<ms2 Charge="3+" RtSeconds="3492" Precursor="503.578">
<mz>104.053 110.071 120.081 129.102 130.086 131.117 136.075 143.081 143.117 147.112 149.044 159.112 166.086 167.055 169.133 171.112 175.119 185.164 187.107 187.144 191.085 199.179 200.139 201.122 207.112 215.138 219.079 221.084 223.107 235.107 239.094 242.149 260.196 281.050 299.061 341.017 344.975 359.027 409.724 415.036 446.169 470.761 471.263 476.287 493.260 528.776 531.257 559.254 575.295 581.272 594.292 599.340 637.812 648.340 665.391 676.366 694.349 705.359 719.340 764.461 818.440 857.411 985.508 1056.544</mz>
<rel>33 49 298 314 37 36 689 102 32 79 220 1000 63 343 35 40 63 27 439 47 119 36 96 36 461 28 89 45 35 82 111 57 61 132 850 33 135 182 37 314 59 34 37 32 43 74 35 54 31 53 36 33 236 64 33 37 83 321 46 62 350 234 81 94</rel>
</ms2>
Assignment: AYSMAKYLRDSGF
How sure: 99%
Modified residues: none
Theoretical neutral mass: 1507.7129 Da
Cleavages seen: 10 of 12
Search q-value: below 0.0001
Protein match: Profilin-2 (PFN2, P35080)
Residues: 128-140
Precursor neutral mass: 1507.712 Da
Residues the ladder does not order: R9-S11
Explained peaks: 104.053: imm M; 120.081: imm F; 136.075: imm Y; 166.086: y1; 207.112: a2; 223.107: y2; 235.107: b2; 493.260: y8++; 528.776: y9++; 581.272: y5; 594.292: y10++; 637.812: y11++; 694.349: y6; 719.340: y12++; 857.411: y7; 985.508: y8; 1056.544: y9
Likely co-fragmented peptide: SVLGGDCLLK/2 at m/z 502.77, with 147.112: y1; 187.107: b2; 260.196: y2; 476.287: y4; 648.340: y6; 705.359: y7; 818.440: y8

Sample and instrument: The sample was sourced from Homo sapiens. Sample details: strain: HEK293; material: cell lysate; extract: GFP-Trap affinity pull-down. Proteolytic enzyme: trypsin. How were the spectra acquired? On Q Exactive HF-X, using HCD.